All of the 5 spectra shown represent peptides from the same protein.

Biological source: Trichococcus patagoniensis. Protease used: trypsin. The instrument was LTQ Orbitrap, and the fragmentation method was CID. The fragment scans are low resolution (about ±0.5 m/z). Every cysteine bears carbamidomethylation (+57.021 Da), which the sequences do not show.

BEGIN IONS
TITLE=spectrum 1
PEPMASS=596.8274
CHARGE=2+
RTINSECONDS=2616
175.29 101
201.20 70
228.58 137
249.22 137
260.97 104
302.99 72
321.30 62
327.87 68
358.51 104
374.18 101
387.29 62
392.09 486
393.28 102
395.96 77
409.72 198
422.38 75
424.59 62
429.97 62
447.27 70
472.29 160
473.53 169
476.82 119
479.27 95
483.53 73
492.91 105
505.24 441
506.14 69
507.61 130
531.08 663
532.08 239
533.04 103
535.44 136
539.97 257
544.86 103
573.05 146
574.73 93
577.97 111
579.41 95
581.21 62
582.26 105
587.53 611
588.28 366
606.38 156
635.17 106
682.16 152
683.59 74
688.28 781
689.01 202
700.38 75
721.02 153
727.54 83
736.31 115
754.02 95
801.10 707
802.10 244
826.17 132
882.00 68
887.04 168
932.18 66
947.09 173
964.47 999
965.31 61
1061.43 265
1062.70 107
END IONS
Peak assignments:
  175.29 y_1+ +R
  472.29 y_4+ +ILA
  688.28 y_6+ +TD
  801.10 y_7+ +I
  964.47 y_8+ +Y
  1061.43 y_9+ +P
  531.08 y_9++
  392.09 b_3+ +MPY
  505.24 b_4+ +I
  606.38 b_5+ +T
  374.18 b_3-H2O+
  201.20 a_2+
  393.28 b_3+ isotope
  506.14 b_4+ isotope
  802.10 y_7+ isotope
  965.31 y_8+ isotope
Best candidate: MPYITDILAR
Confidence in the match: 0.99
Other possibilities: none close

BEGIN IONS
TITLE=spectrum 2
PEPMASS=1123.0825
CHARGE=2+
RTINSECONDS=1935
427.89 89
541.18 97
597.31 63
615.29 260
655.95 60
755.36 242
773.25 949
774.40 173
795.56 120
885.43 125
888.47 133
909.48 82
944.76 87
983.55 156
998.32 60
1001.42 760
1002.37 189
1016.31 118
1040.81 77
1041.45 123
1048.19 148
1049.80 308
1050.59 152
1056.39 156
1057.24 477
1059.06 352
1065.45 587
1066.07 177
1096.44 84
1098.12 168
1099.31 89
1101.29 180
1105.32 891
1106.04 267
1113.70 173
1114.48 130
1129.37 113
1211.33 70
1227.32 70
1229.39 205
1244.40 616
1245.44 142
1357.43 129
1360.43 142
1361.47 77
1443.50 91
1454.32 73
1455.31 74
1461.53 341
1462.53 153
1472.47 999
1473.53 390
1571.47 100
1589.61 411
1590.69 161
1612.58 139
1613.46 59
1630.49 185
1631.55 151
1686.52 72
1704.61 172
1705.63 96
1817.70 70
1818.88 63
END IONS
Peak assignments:
  773.25 y_7+
  1001.42 y_9+ +LD
  1229.39 y_11+ +ID
  1360.43 y_12+ +M
  1461.53 y_13+ +T
  1589.61 y_14+ +K
  795.56 y_14++
  1704.61 y_15+ +D
  1817.70 y_16+ +I
  909.48 y_16++
  944.76 y_17++ +A
  1065.45 y_19++ +QL
  427.89 b_4+
  541.18 b_5+ +I
  655.95 b_6+ +D
  885.43 b_8+ +KT
  1016.31 b_9+ +M
  1129.37 b_10+ +I
  1244.40 b_11+ +D
  1357.43 b_12+ +L
  1472.47 b_13+ +D
  1630.49 b_15+ +GT
  1049.80 b_19++
  597.31 y_5-H2O+
  1211.33 y_11-H2O+
  1443.50 y_13-H2O+
  1686.52 y_15-H2O+
  1056.39 y_19-H2O++
  998.32 b_9-H2O+
  1227.32 b_11-NH3+
  1612.58 b_15-H2O+
  1040.81 b_19-H2O++
  615.29 y_5+ or y_11++
  1113.70 parent-H2O++
  774.40 y_7+ isotope
  1002.37 y_9+ isotope
  1245.44 b_11+ isotope
  1361.47 y_12+ isotope
  1462.53 y_13+ isotope
  1473.53 b_13+ isotope
  1590.69 y_14+ isotope
  1613.46 b_15-H2O+ isotope
  1631.55 b_15+ isotope
  1705.63 y_15+ isotope
  1818.88 y_16+ isotope
Best candidate: DQLAIDKTMIDLDGTPNKEK
Confidence in the match: 0.99
Other possibilities: none close

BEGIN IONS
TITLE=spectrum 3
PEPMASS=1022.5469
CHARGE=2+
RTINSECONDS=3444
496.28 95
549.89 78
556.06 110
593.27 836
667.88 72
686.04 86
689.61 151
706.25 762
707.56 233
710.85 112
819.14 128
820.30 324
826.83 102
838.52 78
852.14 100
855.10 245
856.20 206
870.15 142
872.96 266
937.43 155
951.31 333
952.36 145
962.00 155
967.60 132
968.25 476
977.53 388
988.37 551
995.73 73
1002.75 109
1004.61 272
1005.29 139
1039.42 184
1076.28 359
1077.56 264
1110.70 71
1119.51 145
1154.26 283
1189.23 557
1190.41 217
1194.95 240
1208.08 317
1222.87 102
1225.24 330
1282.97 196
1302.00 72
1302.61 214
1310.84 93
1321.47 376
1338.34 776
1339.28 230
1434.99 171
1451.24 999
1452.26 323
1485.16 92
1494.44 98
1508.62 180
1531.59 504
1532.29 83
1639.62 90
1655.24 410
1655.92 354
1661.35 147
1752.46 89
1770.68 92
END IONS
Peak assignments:
  593.27 y_5+
  706.25 y_6+ +L
  819.14 y_7+ +I
  1005.29 y_9+ +DA
  1076.28 y_10+ +A
  1189.23 y_11+ +I
  1302.61 y_12+ +I
  1531.59 y_14+ +ND
  872.96 y_16++ +NV
  937.43 y_17++ +E
  855.10 b_8+
  968.25 b_9+ +I
  1039.42 b_10+ +A
  1154.26 b_11+ +D
  1225.24 b_12+ +A
  1338.34 b_13+ +I
  1508.62 b_15+ +LG
  1770.68 b_17+ +FD
  1190.41 y_11+ isotope
  1339.28 b_13+ isotope
Best candidate: AVENVNDIIADAILGFDVR
Confidence in the match: 0.99
Other possibilities: none close

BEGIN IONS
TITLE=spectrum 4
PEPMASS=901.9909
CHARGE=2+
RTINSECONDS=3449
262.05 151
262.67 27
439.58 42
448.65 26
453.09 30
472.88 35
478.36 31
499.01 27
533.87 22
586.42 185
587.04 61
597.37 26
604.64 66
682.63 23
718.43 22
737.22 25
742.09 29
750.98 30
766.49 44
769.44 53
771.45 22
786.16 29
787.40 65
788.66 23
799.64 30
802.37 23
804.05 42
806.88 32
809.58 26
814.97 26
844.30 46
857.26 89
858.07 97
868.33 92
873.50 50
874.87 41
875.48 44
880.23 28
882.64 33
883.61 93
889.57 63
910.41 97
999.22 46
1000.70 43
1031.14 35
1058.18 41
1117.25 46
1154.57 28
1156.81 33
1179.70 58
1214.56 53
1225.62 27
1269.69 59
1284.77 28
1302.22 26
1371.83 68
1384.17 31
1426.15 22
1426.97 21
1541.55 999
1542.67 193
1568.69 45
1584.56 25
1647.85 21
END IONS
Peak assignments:
  262.05 y_2+ +SR
  586.42 y_10++
  750.98 y_13++ +ITD
  858.07 b_7+
  1214.56 b_10+ +ARE
  1541.55 b_13+ +VLD
  857.26 y_7-NH3+
  1154.57 y_10-NH3+
  499.01 b_4-H2O+
  1542.67 b_13+ isotope
Best candidate: (ac)-PYITDILAREVLDSR
Confidence in the match: 0.99
Other possibilities: none close

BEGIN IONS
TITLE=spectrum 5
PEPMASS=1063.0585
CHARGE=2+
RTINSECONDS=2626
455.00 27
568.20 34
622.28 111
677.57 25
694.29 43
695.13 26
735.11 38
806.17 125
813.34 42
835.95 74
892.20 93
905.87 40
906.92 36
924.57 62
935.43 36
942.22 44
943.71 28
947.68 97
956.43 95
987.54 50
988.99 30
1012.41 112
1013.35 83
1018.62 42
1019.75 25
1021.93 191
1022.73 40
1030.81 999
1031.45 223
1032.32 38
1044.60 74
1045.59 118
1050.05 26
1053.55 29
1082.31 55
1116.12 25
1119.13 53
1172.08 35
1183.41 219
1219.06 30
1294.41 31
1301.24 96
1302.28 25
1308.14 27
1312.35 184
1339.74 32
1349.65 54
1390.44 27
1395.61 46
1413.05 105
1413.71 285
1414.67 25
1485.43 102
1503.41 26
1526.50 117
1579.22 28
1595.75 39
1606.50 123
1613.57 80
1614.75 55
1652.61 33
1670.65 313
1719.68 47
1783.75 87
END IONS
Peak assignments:
  622.28 y_5+
  735.11 y_6+ +I
  806.17 y_7+ +A
  935.43 y_8+ +E
  1082.31 y_9+ +F
  1183.41 y_10+ +T
  1312.35 y_11+ +E
  1413.71 y_12+ +T
  1526.50 y_13+ +L
  1613.57 y_14+ +S
  1670.65 y_15+ +G
  835.95 y_15++
  1783.75 y_16+ +I
  892.20 y_16++
  956.43 y_17++ +Q
  455.00 b_4+
  813.34 b_8+
  942.22 b_9+ +E
  1390.44 b_13+
  1503.41 b_14+ +I
  1294.41 y_11-H2O+
  1395.61 y_12-H2O+
  1595.75 y_14-H2O+
  1652.61 y_15-H2O+
  694.29 b_7-H2O+
  1485.43 b_14-H2O+
  1414.67 y_12+ isotope
Best candidate: VNQIGSLTETFEAIEM(ox)AKK
Confidence in the match: 0.99
Other possibilities: none close

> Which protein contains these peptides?
Enolase (eno, A0A2T5IN80).

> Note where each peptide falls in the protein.
MPYITDILAR (1-10), PYITDILAREVLDSR (2-16), AVENVNDIIADAILGFDVR (67-85), DQLAIDKTMIDLDGTPNKEK (86-105), VNQIGSLTETFEAIEMAKK (341-359).

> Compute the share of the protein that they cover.
74 of 432 residues, which is 17%.